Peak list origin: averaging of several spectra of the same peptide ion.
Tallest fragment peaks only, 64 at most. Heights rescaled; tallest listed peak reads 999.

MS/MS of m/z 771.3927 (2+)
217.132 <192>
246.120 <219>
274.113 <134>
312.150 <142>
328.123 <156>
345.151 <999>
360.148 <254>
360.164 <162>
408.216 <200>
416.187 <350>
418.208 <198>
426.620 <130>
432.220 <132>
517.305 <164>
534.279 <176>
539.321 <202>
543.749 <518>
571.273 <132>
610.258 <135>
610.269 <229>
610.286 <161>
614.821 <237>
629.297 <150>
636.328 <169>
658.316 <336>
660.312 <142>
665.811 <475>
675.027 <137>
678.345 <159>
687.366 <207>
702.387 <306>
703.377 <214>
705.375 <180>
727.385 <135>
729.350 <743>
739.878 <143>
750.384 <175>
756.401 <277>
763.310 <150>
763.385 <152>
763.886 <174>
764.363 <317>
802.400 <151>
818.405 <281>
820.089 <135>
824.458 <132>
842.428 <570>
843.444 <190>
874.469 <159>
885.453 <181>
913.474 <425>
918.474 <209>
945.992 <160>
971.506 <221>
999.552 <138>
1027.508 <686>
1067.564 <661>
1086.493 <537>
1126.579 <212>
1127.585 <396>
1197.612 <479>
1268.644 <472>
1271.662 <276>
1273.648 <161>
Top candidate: C[Carbamidomethyl]LAAVNALASYNFK
Confidence in the match: very strong, 99%
Mods: carbamidomethylation on C1; Calculated mass: 1540.7708 Da; Explained intensity: 39%; Bonds covered: 10 of 13
Peak identities: a2 at 246.12; b2 at 274.11; b3 at 345.15; y3 at 408.22; b4 at 416.19; y4 at 571.27; b6 at 629.30; y5 at 658.32; y6 at 729.35; y7 at 842.43; y7+i at 843.44; y8 at 913.47; b10 at 971.51; y9 at 1027.51; y10 at 1126.58; y11 at 1197.61; y12 at 1268.64

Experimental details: Source species: Zea mays. Fragmentation technique: CID.